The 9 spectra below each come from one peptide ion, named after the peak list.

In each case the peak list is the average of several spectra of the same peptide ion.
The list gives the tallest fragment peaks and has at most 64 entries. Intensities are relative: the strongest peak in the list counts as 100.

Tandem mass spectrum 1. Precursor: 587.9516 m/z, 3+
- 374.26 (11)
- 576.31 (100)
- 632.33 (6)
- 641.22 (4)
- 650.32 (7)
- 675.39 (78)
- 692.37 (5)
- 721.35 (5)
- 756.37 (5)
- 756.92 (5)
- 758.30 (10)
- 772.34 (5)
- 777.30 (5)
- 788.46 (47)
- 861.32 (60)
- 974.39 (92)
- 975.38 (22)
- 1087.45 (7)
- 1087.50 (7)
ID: SDGHEDYGLLVSDKAR
Conf.: strong, 90%
Could also be: nothing close
Modified residues: none; Elemental formula: C74H116N22O28; Calculated monoisotopic mass: 1760.8329 Da; Intensity explained: 83%; Bond coverage: 6 of 15; Residues the ladder does not order: S1-D6, Y7-G8, S12-D13, K14-R16
What each peak is:
m/z 374.26: y3+
m/z 576.31: y5+
m/z 641.22: b6+
m/z 675.39: y6+
m/z 788.46: y7+
m/z 861.32: b8+
m/z 974.39: b9+
m/z 1087.45: b10+

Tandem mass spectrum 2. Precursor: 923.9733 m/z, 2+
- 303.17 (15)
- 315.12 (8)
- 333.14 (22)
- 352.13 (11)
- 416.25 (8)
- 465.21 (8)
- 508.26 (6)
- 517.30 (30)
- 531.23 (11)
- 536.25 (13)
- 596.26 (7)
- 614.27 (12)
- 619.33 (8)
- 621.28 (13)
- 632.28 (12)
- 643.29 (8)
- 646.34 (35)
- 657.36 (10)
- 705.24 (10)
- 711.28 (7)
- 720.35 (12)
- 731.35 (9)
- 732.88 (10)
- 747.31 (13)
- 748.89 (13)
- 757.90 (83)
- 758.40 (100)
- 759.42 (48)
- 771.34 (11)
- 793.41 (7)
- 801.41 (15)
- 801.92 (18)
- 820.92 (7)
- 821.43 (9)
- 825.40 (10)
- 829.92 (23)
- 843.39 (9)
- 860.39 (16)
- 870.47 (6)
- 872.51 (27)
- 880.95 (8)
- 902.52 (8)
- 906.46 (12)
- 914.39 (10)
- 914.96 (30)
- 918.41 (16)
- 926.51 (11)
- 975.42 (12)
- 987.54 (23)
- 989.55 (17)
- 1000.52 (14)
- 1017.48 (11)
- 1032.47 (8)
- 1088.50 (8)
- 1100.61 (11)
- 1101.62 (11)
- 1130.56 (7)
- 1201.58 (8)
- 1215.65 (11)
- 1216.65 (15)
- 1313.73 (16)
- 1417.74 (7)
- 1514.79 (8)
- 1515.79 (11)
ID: STGSPTTDLDLLETIAGR
Conf.: very strong, 99%
Could also be: nothing close
Modified residues: none; Elemental formula: C77H131N21O31; Calculated monoisotopic mass: 1845.9320 Da; Intensity explained: 69%; Bond coverage: 14 of 17; Residues the ladder does not order: S1-T2, A16-R18
What each peak is:
m/z 303.17: y3+
m/z 315.12: b4-H2O+
m/z 333.14: b4+
m/z 416.25: y4+
m/z 517.30: y5+
m/z 531.23: b6+
m/z 614.27: b7-H2O+
m/z 632.28: b7+
m/z 643.29: internal PTTDLD
m/z 646.34: y6+
m/z 747.31: b8+
m/z 748.89: y14-H2O++
m/z 757.90: y14++
m/z 758.40: y14++ isotope
m/z 759.42: y7+
m/z 801.41: y15++
m/z 801.92: y15++ isotope
m/z 820.92: y16-H2O++
m/z 821.43: y16-H2O++ isotope
m/z 829.92: y16++
m/z 860.39: b9+
m/z 872.51: y8+
m/z 914.96: precursor-H2O++
m/z 975.42: b10+
m/z 987.54: y9+
m/z 1088.50: b11+
m/z 1100.61: y10+
m/z 1101.62: y10+ isotope
m/z 1201.58: b12+
m/z 1215.65: y11+
m/z 1216.65: y11+ isotope
m/z 1417.74: y13+
m/z 1514.79: y14+
m/z 1515.79: y14+ isotope

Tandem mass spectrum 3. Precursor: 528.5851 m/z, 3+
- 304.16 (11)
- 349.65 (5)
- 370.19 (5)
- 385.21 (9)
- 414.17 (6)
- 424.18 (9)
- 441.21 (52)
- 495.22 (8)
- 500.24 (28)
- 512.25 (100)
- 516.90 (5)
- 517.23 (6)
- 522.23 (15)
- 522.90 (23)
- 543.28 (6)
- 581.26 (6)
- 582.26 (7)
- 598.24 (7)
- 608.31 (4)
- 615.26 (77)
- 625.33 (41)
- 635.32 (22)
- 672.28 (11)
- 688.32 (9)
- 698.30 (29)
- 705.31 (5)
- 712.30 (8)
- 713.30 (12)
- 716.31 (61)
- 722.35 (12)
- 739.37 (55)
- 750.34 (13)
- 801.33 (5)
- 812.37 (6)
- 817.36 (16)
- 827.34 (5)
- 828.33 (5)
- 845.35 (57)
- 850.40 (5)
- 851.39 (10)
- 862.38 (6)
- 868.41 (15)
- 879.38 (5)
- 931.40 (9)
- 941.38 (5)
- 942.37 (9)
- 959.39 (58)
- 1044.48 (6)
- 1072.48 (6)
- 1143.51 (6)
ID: RLDDDTENLAHER
Conf.: very strong, 99%
Could also be: nothing close
Modified residues: none; Elemental formula: C63H102N22O26; Calculated monoisotopic mass: 1582.7336 Da; Intensity explained: 85%; Bond coverage: 9 of 12; Residues the ladder does not order: R1-D3, E12-R13
What each peak is:
m/z 304.16: y2+
m/z 349.65: b6-H2O++
m/z 370.19: y6++
m/z 385.21: b3+
m/z 414.17: b7-H2O++
m/z 424.18: y3-NH3+
m/z 441.21: y3+
m/z 495.22: y4-NH3+
m/z 500.24: b4+
m/z 512.25: y4+
m/z 522.90: precursor-NH3+++
m/z 598.24: b5-NH3+
m/z 608.31: y5-NH3+
m/z 615.26: b5+
m/z 625.33: y5+
m/z 688.32: a6+
m/z 698.30: b6-H2O+
m/z 716.31: b6+
m/z 722.35: y6-NH3+
m/z 739.37: y6+
m/z 817.36: a7+
m/z 827.34: b7-H2O+
m/z 828.33: b7-NH3+
m/z 845.35: b7+
m/z 850.40: y7-H2O+
m/z 851.39: y7-NH3+
m/z 868.41: y7+
m/z 931.40: a8+
m/z 941.38: b8-H2O+
m/z 942.37: b8-NH3+
m/z 959.39: b8+
m/z 1044.48: a9+
m/z 1072.48: b9+
m/z 1143.51: b10+

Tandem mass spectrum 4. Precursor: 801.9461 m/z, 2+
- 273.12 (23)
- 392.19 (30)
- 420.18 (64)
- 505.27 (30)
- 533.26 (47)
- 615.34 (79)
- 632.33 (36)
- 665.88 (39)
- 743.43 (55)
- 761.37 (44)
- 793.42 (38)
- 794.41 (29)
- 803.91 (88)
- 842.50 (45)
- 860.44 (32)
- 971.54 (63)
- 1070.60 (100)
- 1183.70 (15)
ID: SGQFIVEVKPQGVSK
Conf.: very strong, 99%
Could also be: nothing close
Modified residues: none; Elemental formula: C72H119N19O22; Calculated monoisotopic mass: 1601.8777 Da; Intensity explained: 86%; Bond coverage: 7 of 14; Residues the ladder does not order: S1-Q3, P10-K15
What each peak is:
m/z 273.12: b3+
m/z 392.19: a4+
m/z 420.18: b4+
m/z 505.27: a5+
m/z 533.26: b5+
m/z 615.34: y6+
m/z 632.33: b6+
m/z 665.88: y12++
m/z 743.43: y7+
m/z 761.37: b7+
m/z 793.42: precursor-NH3++
m/z 842.50: y8+
m/z 860.44: b8+
m/z 971.54: y9+
m/z 1070.60: y10+
m/z 1183.70: y11+

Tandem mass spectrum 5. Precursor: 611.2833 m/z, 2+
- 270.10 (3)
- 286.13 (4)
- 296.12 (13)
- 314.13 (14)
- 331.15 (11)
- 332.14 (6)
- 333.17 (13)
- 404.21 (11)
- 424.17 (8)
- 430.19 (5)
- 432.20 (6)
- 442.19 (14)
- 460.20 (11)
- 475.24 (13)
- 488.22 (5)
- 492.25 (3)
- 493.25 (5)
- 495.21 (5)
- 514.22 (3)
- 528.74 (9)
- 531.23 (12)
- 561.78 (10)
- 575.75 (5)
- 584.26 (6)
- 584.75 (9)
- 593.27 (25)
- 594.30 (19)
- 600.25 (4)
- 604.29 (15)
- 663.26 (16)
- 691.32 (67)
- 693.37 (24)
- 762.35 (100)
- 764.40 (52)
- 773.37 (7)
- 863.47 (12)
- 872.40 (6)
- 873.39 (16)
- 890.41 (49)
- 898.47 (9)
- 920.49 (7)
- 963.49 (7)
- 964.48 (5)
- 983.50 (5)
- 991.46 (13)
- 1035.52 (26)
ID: [+42.0106]-STTQASEAAADK
Conf.: very strong, 99%
Could also be: nothing close
Modified residues: acetylation on the N-terminus; Elemental formula: C48H80N14O23; Calculated monoisotopic mass: 1220.5521 Da; Intensity explained: 55%; Bond coverage: 8 of 11; Residues the ladder does not order: S1-T2, A10-K12
What each peak is:
m/z 314.13: b3-H2O+
m/z 331.15: internal TTQ
m/z 332.14: b3+
m/z 333.17: y3+
m/z 404.21: y4+
m/z 432.20: a4+
m/z 442.19: b4-H2O+
m/z 460.20: b4+
m/z 475.24: y5+
m/z 531.23: b5+
m/z 604.29: y6+
m/z 691.32: y7+
m/z 762.35: y8+
m/z 872.40: y9-H2O+
m/z 873.39: y9-NH3+
m/z 890.41: y9+
m/z 991.46: y10+

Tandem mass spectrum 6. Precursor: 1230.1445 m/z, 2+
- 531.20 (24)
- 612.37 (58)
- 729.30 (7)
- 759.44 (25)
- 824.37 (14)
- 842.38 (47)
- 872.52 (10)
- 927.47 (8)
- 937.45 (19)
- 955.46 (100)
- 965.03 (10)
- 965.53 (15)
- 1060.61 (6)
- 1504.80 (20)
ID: TGEQDPTLLPAFETSLFPVLQR
Conf.: strong, 90%
Could also be: nothing close
Modified residues: none; Elemental formula: C112H175N27O35; Calculated monoisotopic mass: 2458.2744 Da; Intensity explained: 98%; Bond coverage: 7 of 21; Residues the ladder does not order: T1-D5, P6-T7, P10-S15, P18-R22
What each peak is:
m/z 531.20: b5+
m/z 612.37: y5+
m/z 729.30: b7+
m/z 759.44: y6+
m/z 824.37: b8-H2O+
m/z 842.38: b8+
m/z 872.52: y7+
m/z 927.47: a9+
m/z 937.45: b9-H2O+
m/z 955.46: b9+
m/z 965.03: y17++
m/z 965.53: y17++ isotope
m/z 1504.80: y13+

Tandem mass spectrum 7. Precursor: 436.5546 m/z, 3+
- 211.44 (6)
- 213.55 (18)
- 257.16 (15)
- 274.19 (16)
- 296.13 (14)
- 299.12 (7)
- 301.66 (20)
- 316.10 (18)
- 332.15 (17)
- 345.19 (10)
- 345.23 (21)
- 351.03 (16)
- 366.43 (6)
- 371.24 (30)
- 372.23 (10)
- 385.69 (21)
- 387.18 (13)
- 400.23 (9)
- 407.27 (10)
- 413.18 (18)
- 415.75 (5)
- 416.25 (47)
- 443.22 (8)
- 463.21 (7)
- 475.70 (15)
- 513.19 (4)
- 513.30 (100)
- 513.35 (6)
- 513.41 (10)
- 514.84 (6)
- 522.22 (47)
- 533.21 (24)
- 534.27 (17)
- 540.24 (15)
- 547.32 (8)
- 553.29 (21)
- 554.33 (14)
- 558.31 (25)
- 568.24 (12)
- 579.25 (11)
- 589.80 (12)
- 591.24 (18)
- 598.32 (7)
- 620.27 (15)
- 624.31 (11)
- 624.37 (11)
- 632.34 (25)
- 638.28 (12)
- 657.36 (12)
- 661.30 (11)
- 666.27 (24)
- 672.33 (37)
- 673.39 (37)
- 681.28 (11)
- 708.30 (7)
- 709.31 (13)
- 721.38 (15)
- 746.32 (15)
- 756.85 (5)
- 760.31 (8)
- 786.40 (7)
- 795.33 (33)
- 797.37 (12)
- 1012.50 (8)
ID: SAHPEWSPAAVR
Conf.: very strong, 99%
Could also be: nothing close
Modified residues: none; Elemental formula: C58H86N18O17; Calculated monoisotopic mass: 1306.6418 Da; Intensity explained: 30%; Bond coverage: 7 of 11; Residues the ladder does not order: S1-H3, P4-E5, V11-R12
What each peak is:
m/z 257.16: y5++
m/z 274.19: y2+
m/z 296.13: b3+
m/z 345.23: y3+
m/z 416.25: y4+
m/z 513.30: y5+
m/z 522.22: b5+
m/z 708.30: b6+
m/z 786.40: y7+
m/z 795.33: b7+
m/z 1012.50: y9+

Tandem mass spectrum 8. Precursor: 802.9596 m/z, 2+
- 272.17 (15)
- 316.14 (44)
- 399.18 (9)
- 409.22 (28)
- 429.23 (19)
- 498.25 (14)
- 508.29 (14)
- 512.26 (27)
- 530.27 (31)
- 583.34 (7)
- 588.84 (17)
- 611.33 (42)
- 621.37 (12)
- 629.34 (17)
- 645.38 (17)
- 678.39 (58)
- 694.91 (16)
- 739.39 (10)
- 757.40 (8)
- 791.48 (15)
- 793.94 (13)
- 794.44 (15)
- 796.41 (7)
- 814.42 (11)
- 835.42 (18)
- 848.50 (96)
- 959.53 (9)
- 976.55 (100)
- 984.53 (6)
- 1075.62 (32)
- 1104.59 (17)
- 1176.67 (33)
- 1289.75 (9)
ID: TDVLTVQGLGLVHPR
Conf.: very strong, 99%
Could also be: nothing close
Modified residues: none; Elemental formula: C71H121N21O21; Calculated monoisotopic mass: 1603.9046 Da; Intensity explained: 92%; Bond coverage: 12 of 14; Residues the ladder does not order: T1-D2, P14-R15
What each peak is:
m/z 272.17: y2+
m/z 316.14: b3+
m/z 409.22: y3+
m/z 429.23: b4+
m/z 508.29: y4+
m/z 512.26: b5-H2O+
m/z 530.27: b5+
m/z 588.84: y11++
m/z 611.33: b6-H2O+
m/z 621.37: y5+
m/z 629.34: b6+
m/z 645.38: y12++
m/z 678.39: y6+
m/z 694.91: y13++
m/z 739.39: b7-H2O+
m/z 757.40: b7+
m/z 791.48: y7+
m/z 793.94: precursor-H2O++
m/z 794.44: precursor-NH3++
m/z 796.41: b8-H2O+
m/z 814.42: b8+
m/z 848.50: y8+
m/z 959.53: y9-NH3+
m/z 976.55: y9+
m/z 984.53: b10+
m/z 1075.62: y10+
m/z 1176.67: y11+
m/z 1289.75: y12+

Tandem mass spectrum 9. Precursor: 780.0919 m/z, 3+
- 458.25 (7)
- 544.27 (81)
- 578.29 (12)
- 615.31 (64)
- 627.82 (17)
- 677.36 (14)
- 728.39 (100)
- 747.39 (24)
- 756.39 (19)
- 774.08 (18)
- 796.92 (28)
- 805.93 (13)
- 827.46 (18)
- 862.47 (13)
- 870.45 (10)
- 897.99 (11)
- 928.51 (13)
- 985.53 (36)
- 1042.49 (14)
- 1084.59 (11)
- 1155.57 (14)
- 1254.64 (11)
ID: TKLDPSEVGDIVVGTVLAPGSQR
Conf.: very strong, 99%
Could also be: nothing close
Modified residues: none; Elemental formula: C101H172N28O35; Calculated monoisotopic mass: 2337.2540 Da; Intensity explained: 100%; Bond coverage: 11 of 22; Residues the ladder does not order: T1-D4, P5-V8, G9-D10, P19-R23
What each peak is:
m/z 458.25: b4+
m/z 544.27: y5+
m/z 578.29: b11++
m/z 615.31: y6+
m/z 627.82: b12++
m/z 677.36: b13++
m/z 728.39: y7+
m/z 747.39: b15-H2O++
m/z 756.39: b15++
m/z 774.08: precursor-H2O+++
m/z 796.92: b16-H2O++
m/z 805.93: b16++
m/z 827.46: y8+
m/z 862.47: b17++
m/z 870.45: b8+
m/z 897.99: b18++
m/z 928.51: y9+
m/z 985.53: y10+
m/z 1042.49: b10+
m/z 1084.59: y11+
m/z 1155.57: b11+
m/z 1254.64: b12+

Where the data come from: Taxon: Zea mays. The fragments were produced by CID.